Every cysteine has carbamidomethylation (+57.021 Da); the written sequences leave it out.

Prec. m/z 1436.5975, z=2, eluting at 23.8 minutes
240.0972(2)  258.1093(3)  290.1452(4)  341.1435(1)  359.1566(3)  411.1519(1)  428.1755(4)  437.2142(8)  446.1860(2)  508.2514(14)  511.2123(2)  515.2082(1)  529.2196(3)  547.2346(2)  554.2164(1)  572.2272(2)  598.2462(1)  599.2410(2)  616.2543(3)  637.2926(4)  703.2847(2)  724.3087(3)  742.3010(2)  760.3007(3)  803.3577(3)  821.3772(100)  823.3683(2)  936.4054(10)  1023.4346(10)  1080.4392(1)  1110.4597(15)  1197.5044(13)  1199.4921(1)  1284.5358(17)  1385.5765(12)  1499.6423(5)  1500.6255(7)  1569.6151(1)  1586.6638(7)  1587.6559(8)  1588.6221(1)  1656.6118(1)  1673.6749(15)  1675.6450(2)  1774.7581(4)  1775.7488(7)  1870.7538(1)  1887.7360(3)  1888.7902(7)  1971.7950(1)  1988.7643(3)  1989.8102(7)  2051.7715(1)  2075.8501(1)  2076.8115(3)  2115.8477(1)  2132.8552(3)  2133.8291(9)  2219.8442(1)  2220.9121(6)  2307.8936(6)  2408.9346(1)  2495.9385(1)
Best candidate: STSTSTSSGSTNTSSNTSSSSDPSEAFDR
Match probability: 0.99
Mods: none
Explained intensity: 79%
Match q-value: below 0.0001
Species: Sordaria macrospora
Residues whose order the peaks leave open: S1-S7, S8-S10, P23-S24, D28-R29
Fragment annotation: b3-H2O = 258.1093, y2 = 290.1452, b4-H2O = 359.1566, y3 = 437.2142, b5-H2O = 446.1860, y4 = 508.2514, b6-H2O = 547.2346, y5 = 637.2926, y7-H2O = 803.3577, y7 = 821.3772, y8 = 936.4054, y9 = 1023.4346, b12-H2O = 1080.4392, y10 = 1110.4597, y11 = 1197.5044, b13 = 1199.4921, y12 = 1284.5358, y13 = 1385.5765, y14 = 1499.6423, y15-NH3 = 1569.6151, y15 = 1586.6638, y15+i = 1587.6559, y16 = 1673.6749, y17 = 1774.7581, y17+i = 1775.7488, y18-H2O = 1870.7538, y18 = 1888.7902, y19-H2O = 1971.7950, y19 = 1989.8102, b22 = 2051.7715, y21-H2O = 2115.8477, y22 = 2220.9121

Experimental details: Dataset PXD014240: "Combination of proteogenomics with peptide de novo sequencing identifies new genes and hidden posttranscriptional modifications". Sample organism: Sordaria macrospora. Conditions of this sample: strain: R19027 (wild type); genotype: wild type; genome: PRJNA391581; material: mycelium; time: 7 days; medium: BMM liquid medium; method: trypsin digestion, pH 8. The peptides come from proteins digested with trypsin.